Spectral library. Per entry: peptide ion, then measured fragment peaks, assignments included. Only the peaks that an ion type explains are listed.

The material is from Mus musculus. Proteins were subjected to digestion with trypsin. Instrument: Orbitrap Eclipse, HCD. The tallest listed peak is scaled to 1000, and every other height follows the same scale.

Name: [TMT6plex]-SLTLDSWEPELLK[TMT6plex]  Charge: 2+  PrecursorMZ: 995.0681
    159.0916:66 imm W
    230.1700:1000 whole tag
    289.2070:70 a1
    317.2021:198 b1
    340.1862:62 PEL internal
    376.2755:440 y1
    402.2909:69 a2
    430.2858:171 b2
    489.3593:120 y2
    503.3383:38 a3
    513.3231:43 b3-H2O
    531.3334:141 b3
    602.4431:88 y3
    644.4174:52 b4
    759.4436:246 b5
    828.4648:46 b6-H2O
    828.5375:164 y5
    846.4752:104 b6
    1004.5596:40 a7
    1032.5522:32 b7
    1033.5532:34 b7 isotope
    1161.5983:59 b8
Assignment confidence: 0.99